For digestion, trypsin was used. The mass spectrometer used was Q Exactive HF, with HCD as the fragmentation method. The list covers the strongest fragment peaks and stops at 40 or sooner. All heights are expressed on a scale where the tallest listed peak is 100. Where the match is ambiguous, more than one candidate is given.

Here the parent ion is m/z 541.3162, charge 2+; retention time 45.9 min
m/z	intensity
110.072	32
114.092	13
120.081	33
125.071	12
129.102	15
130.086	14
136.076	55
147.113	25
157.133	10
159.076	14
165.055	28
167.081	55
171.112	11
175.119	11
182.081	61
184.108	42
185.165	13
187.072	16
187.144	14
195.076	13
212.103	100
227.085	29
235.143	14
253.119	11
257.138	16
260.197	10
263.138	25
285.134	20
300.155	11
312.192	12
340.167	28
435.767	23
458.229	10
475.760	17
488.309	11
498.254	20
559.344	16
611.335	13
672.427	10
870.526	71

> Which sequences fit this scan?
1. PNPTLADLLK, probability 99%

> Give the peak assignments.
129.102 y1-H2O; 130.086 y1-NH3; 147.113 y1; 184.108 a2; 195.076 b2-NH3; 212.103 b2; 260.197 y2; 300.155 internal-LAD; 312.192 internal-PTL; 435.767 y8(2+); 488.309 y4; 498.254 internal-PTLAD; 559.344 y5; 672.427 y6; 870.526 y8